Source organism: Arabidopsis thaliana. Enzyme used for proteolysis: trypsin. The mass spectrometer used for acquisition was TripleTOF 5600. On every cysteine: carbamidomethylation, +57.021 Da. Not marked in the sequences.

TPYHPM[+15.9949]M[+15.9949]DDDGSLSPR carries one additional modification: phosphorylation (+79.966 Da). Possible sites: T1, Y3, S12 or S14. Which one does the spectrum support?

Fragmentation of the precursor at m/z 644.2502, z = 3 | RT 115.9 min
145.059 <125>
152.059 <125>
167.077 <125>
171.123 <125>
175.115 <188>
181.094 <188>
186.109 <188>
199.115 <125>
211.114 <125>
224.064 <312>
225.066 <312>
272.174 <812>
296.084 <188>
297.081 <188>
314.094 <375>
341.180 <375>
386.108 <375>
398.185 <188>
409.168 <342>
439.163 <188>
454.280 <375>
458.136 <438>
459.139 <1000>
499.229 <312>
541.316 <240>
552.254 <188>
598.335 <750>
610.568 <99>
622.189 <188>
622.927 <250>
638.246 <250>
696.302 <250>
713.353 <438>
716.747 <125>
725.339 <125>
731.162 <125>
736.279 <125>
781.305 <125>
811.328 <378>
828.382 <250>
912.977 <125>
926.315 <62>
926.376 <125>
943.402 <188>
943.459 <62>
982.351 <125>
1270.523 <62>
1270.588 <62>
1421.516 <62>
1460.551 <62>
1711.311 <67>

TPYHPM[+15.9949]M[+15.9949]DDDGSLS[+79.9663]PR, with S14 as the site. What is seen for y3 at 439.163 and y4 at 552.254 fits S14 and does not fit S12. Compatible with b4 at 499.229, y6 at 696.302 and y7 at 811.328: S14. Not compatible: Y3. The modification must be on S14, not on T1, to fit b4 at 499.229, y6 at 696.302 and y7 at 811.328.

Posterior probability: 0.99
Peak identities: 272.17: y2 | 598.34: y6-H3PO4 | 713.35: y7-H3PO4 | 811.33: y7 | 454.28: y4-H3PO4 | 499.23: b4 | 638.25: parent-H2O+++ | 696.30: y6 | 828.38: y8-H3PO4 | 541.32: y5-H3PO4 | 181.09: b2-H2O | 439.16: y3 | 552.25: y4 | 943.40: y9-H3PO4 | 145.06: internal GS | 716.75: y12++ | 781.31: b14-H3PO4++ | 926.38: y8 | 610.57: y15+++